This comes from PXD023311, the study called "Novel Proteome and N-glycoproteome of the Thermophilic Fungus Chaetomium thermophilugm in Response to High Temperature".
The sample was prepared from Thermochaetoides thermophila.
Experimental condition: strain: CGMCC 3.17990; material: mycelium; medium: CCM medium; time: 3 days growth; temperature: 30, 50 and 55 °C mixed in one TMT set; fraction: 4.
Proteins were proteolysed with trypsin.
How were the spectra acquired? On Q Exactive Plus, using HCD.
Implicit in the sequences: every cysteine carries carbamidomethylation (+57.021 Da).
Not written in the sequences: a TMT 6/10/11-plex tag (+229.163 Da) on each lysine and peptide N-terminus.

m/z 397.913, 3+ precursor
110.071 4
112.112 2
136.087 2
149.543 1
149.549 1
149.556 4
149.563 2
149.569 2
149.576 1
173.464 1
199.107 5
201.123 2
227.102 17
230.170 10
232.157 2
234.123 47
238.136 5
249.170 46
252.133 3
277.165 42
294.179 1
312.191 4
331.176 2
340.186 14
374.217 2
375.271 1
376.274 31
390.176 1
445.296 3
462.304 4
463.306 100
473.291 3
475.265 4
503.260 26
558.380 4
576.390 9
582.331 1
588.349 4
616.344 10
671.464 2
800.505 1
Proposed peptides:
1) SADLLSK - 0.80
What each peak is: 201.123 is internal LS, 230.170 is whole tag, 232.157 is y2^2+, 376.274 is y1, 445.296 is y2-18, 463.306 is y2, 475.265 is a3, 503.260 is b3, 558.380 is y3-18, 576.390 is y3, 616.344 is b4, 671.464 is y4-18